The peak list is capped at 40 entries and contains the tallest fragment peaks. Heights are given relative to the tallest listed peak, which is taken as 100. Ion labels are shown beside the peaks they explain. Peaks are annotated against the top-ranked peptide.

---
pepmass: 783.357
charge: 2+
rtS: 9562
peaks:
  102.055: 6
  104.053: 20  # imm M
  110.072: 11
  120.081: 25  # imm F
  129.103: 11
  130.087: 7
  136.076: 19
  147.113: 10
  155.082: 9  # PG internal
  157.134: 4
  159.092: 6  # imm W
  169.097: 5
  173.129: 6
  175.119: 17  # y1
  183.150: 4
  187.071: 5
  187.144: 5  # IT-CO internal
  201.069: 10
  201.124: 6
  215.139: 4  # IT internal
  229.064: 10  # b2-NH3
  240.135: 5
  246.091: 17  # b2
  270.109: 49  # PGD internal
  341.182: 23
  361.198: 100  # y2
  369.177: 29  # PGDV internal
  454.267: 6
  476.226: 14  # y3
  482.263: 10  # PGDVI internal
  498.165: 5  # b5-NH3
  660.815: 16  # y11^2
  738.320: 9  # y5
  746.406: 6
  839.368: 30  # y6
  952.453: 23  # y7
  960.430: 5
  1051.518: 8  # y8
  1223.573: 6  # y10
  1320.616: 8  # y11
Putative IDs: {"MNPGDVITFDN(+0.98)WR": 0.99}
Formula: C69H100N18O22S
Matched intensity: 74%
Bond coverage: 9 of 12
Source protein: Gamma-butyrobetaine dioxygenase (BBOX1, O75936)
Protein positions: 332-344
Protein's organism: Homo sapiens
Precursor neutral mass: 1564.699 Da

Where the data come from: Sample source (organism): Homo sapiens. Experimental condition: method: Q Exactive, LC-MS/MS. The peptides come from proteins digested with trypsin. The technique used to fragment the peptides was HCD.